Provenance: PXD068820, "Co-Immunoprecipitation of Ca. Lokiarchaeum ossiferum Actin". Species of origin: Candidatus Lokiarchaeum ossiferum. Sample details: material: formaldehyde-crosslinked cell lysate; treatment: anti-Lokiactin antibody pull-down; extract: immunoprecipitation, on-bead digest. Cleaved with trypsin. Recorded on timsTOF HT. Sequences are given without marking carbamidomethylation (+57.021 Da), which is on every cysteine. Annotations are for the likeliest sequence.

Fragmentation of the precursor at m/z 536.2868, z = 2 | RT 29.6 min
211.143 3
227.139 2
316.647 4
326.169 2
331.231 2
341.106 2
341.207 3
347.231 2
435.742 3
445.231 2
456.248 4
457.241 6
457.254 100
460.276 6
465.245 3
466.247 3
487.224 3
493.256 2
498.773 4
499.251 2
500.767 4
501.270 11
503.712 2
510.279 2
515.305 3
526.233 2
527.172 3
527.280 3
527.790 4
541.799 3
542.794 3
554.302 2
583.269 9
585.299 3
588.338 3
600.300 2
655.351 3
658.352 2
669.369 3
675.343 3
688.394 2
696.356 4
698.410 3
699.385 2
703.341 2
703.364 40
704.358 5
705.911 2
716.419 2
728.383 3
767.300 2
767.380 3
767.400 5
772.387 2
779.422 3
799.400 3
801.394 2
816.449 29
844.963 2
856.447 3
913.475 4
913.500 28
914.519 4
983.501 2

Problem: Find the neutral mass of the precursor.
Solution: 1070.559 Da; that is (m/z − 1.00728) times 2.

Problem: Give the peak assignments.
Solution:
- 331.231: y3 +IAK
- 460.276: y4 +E
- 588.338: y5 +Q
- 703.364: y6 +D
- 816.449: y7 +L
- 913.500: y8 +P
- 457.254: y8^2
- 500.767: y9^2 +S
- 983.501: y9-NH3
- 527.280: p-H2O^2
- 211.143: internal PL
- 326.169: internal PLD
- 583.269: internal PLDQE
- 696.356: internal PLDQEI

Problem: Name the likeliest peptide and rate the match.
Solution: ASPLDQEIAK
ID confidence: confident
Other possibilities: none

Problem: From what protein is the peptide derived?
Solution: HEAT repeat domain-containing protein (NEF87_004405, A0ABY6HX82), residues 22 to 31.

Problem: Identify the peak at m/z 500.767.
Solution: At m/z 500.767: y9^2, corresponding to the last 9 residues (SPLDQEIAK), charge 2+.